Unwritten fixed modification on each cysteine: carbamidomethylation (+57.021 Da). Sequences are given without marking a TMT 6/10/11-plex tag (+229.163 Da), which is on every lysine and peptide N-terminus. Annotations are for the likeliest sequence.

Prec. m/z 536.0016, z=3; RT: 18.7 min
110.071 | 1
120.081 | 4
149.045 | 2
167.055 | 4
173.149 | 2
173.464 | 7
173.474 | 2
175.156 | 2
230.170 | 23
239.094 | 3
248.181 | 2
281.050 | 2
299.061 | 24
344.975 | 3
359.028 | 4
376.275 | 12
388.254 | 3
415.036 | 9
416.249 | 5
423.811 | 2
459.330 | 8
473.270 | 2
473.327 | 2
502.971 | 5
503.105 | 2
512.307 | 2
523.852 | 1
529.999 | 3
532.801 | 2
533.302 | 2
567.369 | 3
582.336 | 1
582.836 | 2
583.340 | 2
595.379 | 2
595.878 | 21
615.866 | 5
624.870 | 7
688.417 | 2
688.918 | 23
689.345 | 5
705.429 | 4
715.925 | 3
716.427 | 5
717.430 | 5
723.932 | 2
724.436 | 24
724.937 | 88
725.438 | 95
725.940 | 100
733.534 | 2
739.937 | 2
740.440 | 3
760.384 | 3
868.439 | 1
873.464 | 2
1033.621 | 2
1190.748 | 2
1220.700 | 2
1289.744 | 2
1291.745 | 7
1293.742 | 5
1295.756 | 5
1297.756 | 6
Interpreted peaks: y(1)+ +K (376.28), y(2)+ +K (733.53), y(3)++ +L (423.81), y(4)++ +A (459.33), y(5)++ +E (523.85), y(6)++ +S (567.37), y(7)+ +G (1190.75), y(7)++ (595.88), b(1)+ +W (416.25), b(2)+ +G (473.27), b(4)+ +SE (689.35), b(5)+ +A (760.38), b(6)+ +L (873.46), b(7)++ +K (615.87), a(1)+ (388.25), p-H2O+++ (530.00), cleaved tag (230.17)
Best match: WGSEALKK (prob. 90%)
Modifications: only the fixed ones
Neutral mass: 1604.983 Da
Residues whose order the peaks leave open: none

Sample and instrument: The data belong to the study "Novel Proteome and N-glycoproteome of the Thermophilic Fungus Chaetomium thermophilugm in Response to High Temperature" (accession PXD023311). The material is from Thermochaetoides thermophila. enzyme=trypsin. These are HCD spectra acquired on Q Exactive Plus.